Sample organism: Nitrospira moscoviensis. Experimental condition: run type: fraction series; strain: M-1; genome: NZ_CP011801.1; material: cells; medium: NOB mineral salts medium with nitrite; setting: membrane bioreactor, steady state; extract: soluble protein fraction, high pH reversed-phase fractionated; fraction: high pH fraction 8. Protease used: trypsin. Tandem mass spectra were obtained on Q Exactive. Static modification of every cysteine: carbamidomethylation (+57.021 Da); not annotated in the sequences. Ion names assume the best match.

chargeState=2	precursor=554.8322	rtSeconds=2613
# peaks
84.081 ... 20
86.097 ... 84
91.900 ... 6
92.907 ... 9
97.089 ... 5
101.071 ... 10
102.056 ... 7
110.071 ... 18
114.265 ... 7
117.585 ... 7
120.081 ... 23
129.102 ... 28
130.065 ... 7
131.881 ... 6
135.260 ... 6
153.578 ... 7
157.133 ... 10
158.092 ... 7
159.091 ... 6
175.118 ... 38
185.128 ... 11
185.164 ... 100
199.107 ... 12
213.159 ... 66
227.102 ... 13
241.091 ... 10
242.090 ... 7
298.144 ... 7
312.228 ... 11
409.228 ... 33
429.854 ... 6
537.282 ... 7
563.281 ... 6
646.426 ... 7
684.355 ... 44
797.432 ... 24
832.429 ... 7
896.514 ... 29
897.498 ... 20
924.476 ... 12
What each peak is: y1 at 175.118, y3 at 409.228, y4 at 537.282, y5 at 684.355, y6 at 797.432, y7 at 896.514, b2 at 213.159, b3 at 312.228, y1-NH3 at 158.092, a2 at 185.164, L/I immonium at 86.097, Q immonium at 101.071, H immonium at 110.071, F immonium at 120.081
Call: LVVLFQPHR
ID confidence: 99%
Alternative assignments: none close
Chemical formula: C53H85N15O11; Monoisotopic mass: 1107.6553 Da; Mass error: -4.9 ppm; Backbone bonds with an ion: 6 of 8; Protein's organism: Nitrospira moscoviensis